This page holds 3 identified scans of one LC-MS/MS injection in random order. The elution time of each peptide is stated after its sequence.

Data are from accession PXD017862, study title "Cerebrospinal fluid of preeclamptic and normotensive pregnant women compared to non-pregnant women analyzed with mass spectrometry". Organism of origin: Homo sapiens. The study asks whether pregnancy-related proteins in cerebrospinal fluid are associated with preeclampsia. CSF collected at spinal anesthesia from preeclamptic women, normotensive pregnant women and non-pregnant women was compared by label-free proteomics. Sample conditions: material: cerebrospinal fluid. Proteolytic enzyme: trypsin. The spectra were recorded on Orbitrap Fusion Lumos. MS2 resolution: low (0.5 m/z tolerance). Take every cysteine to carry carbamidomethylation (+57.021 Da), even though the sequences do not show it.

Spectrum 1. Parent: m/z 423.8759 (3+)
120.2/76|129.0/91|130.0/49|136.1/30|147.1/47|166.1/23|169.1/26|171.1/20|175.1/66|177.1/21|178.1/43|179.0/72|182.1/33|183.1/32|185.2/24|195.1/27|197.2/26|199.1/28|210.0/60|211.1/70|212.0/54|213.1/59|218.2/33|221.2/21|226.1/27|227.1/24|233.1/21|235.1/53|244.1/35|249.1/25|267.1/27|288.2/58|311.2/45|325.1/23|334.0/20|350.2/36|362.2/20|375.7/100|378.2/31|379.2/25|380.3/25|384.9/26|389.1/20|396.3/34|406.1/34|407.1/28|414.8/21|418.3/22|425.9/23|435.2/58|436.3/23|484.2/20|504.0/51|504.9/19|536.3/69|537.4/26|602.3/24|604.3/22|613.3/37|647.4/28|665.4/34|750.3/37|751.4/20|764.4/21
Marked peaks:
y1 175.1
y2 288.2
y3 435.2
y4 536.3
y5 665.4
y6 764.4
b3 378.2
y5-18 647.4
a2 235.1
b7(2+) or y3-17 418.3
immonium F 120.2
y3 13C 436.3
y4 13C 537.4
Leading candidate: DM(ox)DKVETFLR [0.99]
Retention time: 39.1 min

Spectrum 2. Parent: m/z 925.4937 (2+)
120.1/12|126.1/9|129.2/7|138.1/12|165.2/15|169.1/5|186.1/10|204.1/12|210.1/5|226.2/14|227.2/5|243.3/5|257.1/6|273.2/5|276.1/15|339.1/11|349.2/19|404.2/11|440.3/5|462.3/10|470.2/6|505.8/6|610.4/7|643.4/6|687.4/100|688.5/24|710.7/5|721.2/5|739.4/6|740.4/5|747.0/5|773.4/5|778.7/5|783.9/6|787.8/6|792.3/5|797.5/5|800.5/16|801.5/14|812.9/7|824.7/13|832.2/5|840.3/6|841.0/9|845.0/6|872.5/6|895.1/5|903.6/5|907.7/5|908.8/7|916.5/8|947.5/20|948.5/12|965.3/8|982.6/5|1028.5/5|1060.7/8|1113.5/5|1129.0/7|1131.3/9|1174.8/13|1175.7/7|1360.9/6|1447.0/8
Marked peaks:
y3 349.2
y4 462.3
y6 687.4
y7 800.5
y8 947.5
y9 1060.7
y10 1174.8
y13 1447.0
b2 276.1
b3 404.2
y1-18 129.2
b7-17 773.4
precursor-18(2+) 916.5
y6 13C 688.5
y8 13C 948.5
y10 13C 1175.7
Leading candidate: FQQSGQNLFIPQITTK [0.99]
Retention time: 52.3 min

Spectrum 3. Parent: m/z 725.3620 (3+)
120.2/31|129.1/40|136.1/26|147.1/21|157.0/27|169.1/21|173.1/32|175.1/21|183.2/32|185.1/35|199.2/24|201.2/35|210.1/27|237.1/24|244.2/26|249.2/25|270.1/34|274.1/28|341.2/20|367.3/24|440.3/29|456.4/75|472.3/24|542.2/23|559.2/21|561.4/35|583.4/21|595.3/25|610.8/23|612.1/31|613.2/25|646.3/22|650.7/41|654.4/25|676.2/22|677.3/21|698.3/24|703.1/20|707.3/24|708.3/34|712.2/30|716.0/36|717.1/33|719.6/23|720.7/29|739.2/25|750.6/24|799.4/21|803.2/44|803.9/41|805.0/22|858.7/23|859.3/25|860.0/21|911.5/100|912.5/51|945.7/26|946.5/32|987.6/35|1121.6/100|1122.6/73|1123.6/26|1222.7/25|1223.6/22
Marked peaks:
y1 175.1
y3 440.3
y7 911.5
y7(2+) 456.4
y9 1121.6
y9(2+) 561.4
y10 1222.7
y10(2+) 612.1
y13(2+) 799.4
y17(2+) 987.6
b2 201.2
b2-18 183.2
b3-18 270.1
b6-18 559.2
a2 173.1
precursor-18(3+) 719.6
immonium F 120.2
y7 13C 912.5
y9 13C 1122.6
y10 13C 1223.6
Leading candidate: VTSMSAVEFTPLPTCLQHR [0.99]
Retention time: 50.4 min